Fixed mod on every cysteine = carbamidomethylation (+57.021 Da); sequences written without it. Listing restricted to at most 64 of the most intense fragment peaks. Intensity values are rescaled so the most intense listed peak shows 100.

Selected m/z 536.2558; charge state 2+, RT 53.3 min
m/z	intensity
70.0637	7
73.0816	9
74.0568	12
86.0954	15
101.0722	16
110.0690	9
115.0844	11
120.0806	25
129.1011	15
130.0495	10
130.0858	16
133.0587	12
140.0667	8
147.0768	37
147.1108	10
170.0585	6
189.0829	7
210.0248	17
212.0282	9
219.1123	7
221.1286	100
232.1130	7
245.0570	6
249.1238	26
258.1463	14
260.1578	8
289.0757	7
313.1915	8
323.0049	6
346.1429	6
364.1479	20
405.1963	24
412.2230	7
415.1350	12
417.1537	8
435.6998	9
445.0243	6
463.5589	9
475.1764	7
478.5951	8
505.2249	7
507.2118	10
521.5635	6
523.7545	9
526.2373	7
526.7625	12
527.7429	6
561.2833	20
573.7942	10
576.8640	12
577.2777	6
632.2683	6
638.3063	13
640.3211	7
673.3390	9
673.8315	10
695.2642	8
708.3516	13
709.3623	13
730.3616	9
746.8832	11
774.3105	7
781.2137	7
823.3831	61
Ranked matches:
* TFDFGVEEK (very strong)
Modifications: none
Calculated mass: 1070.4920 Da
Explained intensity: 43%
Backbone bonds with an ion: 5 of 8
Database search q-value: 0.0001
Source protein: Saccharopine dehydrogenase (HFX_6053, I3RAC0)
Neutral mass: 1070.497 Da
Order not fixed by the main ion series: T1-F2, G5-V6
Fragment ions: immonium F = 120.0806 | y1-H2O = 129.1011 | y1-NH3 = 130.0858 | y1 = 147.1108 | a2 = 221.1286 | b2 = 249.1238 | y2-H2O = 258.1463 | b3-H2O = 346.1429 | b3 = 364.1479 | y3 = 405.1963 | precursor-NH3²⁺ = 527.7429 | y5 = 561.2833 | y6 = 708.3516 | y7 = 823.3831

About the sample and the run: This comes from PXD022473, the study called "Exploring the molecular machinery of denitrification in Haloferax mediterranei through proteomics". The sample is from Haloferax mediterranei ATCC 33500. Experimental condition: strain: R-4 (ATCC 33500); material: membrane fraction (detergent micelles); genotype: wild type; treatment: anaerobic with 50 mM nitrate (denitrifying); time: 6 days anaerobic incubation; medium: 20% salt water with 0.5% yeast extract; extract: Triton X-100 solubilised membrane proteins; method: reversed-phase peptide LC, positive ESI QTOF, Auto MS/MS. Digestion: trypsin. The data were collected using CID fragmentation.